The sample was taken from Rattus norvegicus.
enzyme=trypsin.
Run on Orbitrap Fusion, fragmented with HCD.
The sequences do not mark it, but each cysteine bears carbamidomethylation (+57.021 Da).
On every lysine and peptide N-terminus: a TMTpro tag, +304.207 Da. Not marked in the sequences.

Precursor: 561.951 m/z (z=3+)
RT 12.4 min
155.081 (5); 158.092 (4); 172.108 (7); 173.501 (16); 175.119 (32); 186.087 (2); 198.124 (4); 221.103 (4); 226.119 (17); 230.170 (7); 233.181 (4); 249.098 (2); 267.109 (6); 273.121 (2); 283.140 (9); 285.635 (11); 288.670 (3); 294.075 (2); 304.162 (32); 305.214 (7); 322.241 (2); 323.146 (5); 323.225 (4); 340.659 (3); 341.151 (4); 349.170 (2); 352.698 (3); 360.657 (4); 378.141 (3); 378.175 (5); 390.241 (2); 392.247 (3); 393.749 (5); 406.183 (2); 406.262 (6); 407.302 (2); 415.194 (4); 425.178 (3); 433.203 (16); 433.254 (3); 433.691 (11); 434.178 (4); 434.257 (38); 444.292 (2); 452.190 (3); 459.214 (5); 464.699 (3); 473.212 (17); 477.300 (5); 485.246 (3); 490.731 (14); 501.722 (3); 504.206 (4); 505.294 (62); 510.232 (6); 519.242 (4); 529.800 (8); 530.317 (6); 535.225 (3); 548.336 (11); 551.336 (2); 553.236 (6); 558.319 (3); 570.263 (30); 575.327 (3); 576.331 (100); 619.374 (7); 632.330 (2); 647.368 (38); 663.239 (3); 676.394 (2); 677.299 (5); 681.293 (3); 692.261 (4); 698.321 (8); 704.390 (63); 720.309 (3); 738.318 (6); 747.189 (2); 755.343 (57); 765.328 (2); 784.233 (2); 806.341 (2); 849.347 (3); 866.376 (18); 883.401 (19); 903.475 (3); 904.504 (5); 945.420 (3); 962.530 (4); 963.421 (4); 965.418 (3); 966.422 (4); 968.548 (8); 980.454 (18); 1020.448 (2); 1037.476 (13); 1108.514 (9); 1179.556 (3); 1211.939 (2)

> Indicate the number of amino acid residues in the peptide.
Length: 13 residues.

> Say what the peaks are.
b3+	576.331
b5+	704.390
b2+	505.294
y6+	755.343
b4+	647.368
b1+	434.257
y1+	175.119
y2+	304.162
y4+	570.263
y7+	883.401
y7-NH3+	866.376
y8+	980.454
internal-PQ	226.119
y3+	433.203
y8++	490.731
y9+	1037.476
a3+	548.336
y4++	285.635
y7-NH3++	433.691
internal-GPQ	283.140
y10+	1108.514
y5+	698.321
whole tag	305.214
a4+	619.374
y4-NH3+	553.236
a1+	406.262
y6-NH3+	738.318
y9-H2O++	510.232
internal-HE	267.109
y6++	378.175
internal-GP	155.081
a2+	477.300
internal-GQH	323.146
internal-PQGQHE	677.299
y1-NH3+	158.092
y8-NH3+	963.421
y5-NH3++	341.151
y3-H2O+	415.194
internal-PQ-CO	198.124
y9++	519.242
y5-H2O++	340.659
internal-GQHE	452.190
y5-NH3+	681.293
b3-H2O+	558.319
y11+	1179.556
internal-QG	186.087
y9-NH3+	1020.448
internal-HE-H2O	249.098
a5+	676.394

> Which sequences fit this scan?
EAAAGPQGQHEER
Confidence: secure, 99%

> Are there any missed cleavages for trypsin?
None were missed.

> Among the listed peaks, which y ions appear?
y1, y2, y3, y4, y5, y6, y7, y8, y9, y10 and y11.

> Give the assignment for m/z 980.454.
The ion y8+ accounts for m/z 980.454: the last 8 residues (PQGQHEER), charge 1+.

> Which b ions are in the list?
b1, b2, b3, b4 and b5.